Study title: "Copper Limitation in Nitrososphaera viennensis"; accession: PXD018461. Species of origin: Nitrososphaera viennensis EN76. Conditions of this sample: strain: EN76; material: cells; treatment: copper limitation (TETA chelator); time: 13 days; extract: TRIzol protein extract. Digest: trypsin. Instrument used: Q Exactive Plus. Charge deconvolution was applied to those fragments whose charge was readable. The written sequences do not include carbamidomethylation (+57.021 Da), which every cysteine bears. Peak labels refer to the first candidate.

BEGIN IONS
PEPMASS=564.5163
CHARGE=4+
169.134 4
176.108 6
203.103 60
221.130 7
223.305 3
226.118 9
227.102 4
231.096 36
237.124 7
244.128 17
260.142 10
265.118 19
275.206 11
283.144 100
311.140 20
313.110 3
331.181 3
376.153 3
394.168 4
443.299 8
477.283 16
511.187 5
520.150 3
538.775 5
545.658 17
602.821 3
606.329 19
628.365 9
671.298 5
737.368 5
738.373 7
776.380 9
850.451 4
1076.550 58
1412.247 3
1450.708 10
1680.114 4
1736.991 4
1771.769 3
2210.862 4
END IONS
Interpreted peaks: 203.103 is internal TE-CO | 227.102 is internal PE | 231.096 is internal TE | 237.124 is internal YT-CO | 244.128 is internal DK | 260.142 is internal MK | 265.118 is internal YT | 275.206 is y2 | 283.144 is a2 | 311.140 is b2 | 331.181 is internal AMK | 477.283 is y4 | 511.187 is internal YTMD | 538.775 is y9²⁺ | 602.821 is y10²⁺ | 606.329 is y5 | 737.368 is y6 | 776.380 is y13²⁺ | 850.451 is y7 | 1076.550 is y9 | 1450.708 is y12
ID: YFTEYTMDKPELMEAMKK
Estimated probability: 0.99
Other possibilities: nothing close
Mods: none
Theoretical neutral mass: 2254.0360 Da
Precursor error: +0.0 ppm
Matched intensity: 80%
Backbone bonds with an ion: 10 of 17
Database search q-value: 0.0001
Protein: Luciferase-like monooxygenase family protein (NVIE_015060, A0A060HKE5)
Protein positions: 276-293
Taxon: Nitrososphaera viennensis
Precursor neutral mass: 2254.036 Da